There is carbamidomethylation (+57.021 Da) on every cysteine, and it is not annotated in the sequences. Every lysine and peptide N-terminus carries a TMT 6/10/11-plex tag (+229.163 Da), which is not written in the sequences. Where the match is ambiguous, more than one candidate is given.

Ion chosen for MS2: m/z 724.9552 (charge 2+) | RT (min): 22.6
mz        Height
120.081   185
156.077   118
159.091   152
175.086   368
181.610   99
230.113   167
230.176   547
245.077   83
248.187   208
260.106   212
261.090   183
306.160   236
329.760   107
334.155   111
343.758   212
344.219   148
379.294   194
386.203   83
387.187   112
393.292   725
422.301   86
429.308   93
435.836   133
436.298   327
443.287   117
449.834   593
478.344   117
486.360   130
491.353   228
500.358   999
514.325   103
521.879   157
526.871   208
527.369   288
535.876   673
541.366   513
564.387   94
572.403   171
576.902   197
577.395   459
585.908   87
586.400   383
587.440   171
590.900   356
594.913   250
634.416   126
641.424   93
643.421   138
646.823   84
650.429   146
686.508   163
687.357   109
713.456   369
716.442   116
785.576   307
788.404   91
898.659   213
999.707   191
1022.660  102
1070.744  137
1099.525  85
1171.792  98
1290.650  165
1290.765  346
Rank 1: KVVITATQM
Probability correct: 99%
Also possible: none
Modified residues: only the fixed ones; Chemical formula: C59[13C]8H119N13[15N]2O17S; Theoretical neutral mass: 1447.8838 Da; Mass error: +8.3 ppm; Intensity explained: 40%; Bonds covered: 8 of 8; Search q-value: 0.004; Protein's organism: Escherichia coli; Observed mass: 1447.896 Da
Assignments: 587.440 -> b1; 686.508 -> b2; 785.576 -> b3; 898.659 -> b4; 449.834 -> b4++; 999.707 -> b5; 500.358 -> b5++; 1070.744 -> b6; 535.876 -> b6++; 1171.792 -> b7; 586.400 -> b7++; 650.429 -> b8++; 261.090 -> y2-NH3; 491.353 -> b5-H2O++; 526.871 -> b6-H2O++; 527.369 -> b6-NH3++; 577.395 -> b7-H2O++; 641.424 -> b8-H2O++; 716.442 -> parent-NH3++

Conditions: Taxon: Escherichia coli. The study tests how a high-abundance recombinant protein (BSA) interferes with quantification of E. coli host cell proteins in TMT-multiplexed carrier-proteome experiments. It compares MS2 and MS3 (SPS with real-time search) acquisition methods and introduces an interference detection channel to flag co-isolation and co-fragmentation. Digestion of the proteins employed trypsin. Data were collected with HCD fragmentation on Orbitrap Fusion.